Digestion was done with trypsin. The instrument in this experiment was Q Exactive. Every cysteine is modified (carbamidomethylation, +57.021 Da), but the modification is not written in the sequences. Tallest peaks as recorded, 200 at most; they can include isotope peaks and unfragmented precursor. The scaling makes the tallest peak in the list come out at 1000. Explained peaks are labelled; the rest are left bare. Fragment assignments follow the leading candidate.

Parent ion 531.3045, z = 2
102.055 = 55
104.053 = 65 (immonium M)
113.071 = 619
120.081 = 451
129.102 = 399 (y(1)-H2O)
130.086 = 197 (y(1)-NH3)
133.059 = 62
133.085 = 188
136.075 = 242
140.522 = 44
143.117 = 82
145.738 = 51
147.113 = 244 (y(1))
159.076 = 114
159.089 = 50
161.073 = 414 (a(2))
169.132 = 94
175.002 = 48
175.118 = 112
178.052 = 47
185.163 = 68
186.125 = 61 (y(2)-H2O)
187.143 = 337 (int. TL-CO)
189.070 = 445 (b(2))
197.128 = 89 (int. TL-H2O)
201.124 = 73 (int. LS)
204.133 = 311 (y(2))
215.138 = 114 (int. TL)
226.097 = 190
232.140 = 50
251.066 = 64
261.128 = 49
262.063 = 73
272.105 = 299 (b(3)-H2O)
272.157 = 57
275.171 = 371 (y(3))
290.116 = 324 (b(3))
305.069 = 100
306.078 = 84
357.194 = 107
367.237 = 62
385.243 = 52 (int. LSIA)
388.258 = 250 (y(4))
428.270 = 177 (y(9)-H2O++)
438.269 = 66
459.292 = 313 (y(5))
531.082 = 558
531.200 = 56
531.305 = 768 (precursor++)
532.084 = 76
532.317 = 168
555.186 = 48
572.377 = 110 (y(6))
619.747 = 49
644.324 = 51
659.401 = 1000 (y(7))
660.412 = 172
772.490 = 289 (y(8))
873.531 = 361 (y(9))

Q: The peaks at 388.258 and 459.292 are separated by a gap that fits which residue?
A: The gap comes to 71.034. The residue that fits is alanine (A), residue mass 71.037.

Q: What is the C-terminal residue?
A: Residue: lysine (K).

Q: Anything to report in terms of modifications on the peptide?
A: Modifications to report: none.

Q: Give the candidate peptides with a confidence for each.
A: GMTLSIALAGK (confidence 0.99)

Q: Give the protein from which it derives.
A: Iron-sulfur cluster assembly protein SufB (sufB, O32162), residues 311 to 321.

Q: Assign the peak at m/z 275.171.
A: The ion observed at m/z 275.171 is y(3). It represents the last 3 residues (AGK), charge 1+.

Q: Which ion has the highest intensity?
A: The peak at m/z 659.401 is y(7): the last 7 residues (SIALAGK), charge 1+.